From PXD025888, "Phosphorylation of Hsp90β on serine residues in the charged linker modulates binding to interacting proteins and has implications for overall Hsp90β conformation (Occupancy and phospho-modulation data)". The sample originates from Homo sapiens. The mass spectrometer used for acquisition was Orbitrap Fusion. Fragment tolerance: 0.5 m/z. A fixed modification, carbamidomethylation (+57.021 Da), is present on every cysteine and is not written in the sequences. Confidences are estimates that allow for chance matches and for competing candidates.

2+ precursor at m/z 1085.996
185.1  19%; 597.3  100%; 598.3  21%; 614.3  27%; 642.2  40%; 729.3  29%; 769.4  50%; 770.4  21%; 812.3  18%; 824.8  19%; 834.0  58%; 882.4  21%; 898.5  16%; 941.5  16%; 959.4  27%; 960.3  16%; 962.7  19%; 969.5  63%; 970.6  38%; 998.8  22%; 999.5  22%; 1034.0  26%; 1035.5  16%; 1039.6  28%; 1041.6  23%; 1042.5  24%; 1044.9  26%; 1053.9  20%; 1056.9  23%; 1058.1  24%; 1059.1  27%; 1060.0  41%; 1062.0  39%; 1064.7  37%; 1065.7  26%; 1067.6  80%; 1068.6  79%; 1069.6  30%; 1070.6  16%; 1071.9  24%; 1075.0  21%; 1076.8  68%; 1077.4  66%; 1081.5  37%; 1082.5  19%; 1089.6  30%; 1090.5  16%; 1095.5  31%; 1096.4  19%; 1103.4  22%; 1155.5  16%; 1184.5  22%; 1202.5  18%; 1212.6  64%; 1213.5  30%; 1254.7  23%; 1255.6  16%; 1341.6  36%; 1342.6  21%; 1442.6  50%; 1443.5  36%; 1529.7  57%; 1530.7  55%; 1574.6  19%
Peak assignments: 185.1 (y1), 597.3 (y5), 769.4 (y7), 882.4 (y8), 969.5 (y9), 1155.5 (y11), 1212.6 (y12), 1341.6 (y13), 1442.6 (y14), 1529.7 (y15), 834.0 (y16++), 898.5 (y17++), 1042.5 (y21++), 642.2 (b7), 729.3 (b8), 959.4 (b10), 1103.4 (b12), 1202.5 (b13), 1574.6 (b17), 824.8 (y16-H2O++), 812.3 (b9-H2O), 1184.5 (b13-H2O), 614.3 (a7), 1076.8 (p-H2O++), 598.3 (y5 isotope), 770.4 (y7 isotope), 960.3 (b10 isotope), 970.6 (y9 isotope), 1213.5 (y12 isotope), 1342.6 (y13 isotope), 1443.5 (y14 isotope), 1530.7 (y15 isotope)
Possible identities:
  SSGGSEHSTEGSVSLGDGQLNR(+10.01) [99%]
Molecular formula: C78[13C]6H137N25[15N]4O38
Calculated monoisotopic mass: 2169.9762 Da
Protein: La-related protein 4 (LARP4, Q71RC2)
Location: 381-402
Observed mass: 2169.977 Da
Stretches of unproven order: S2-S5, G16-D17, G18-N21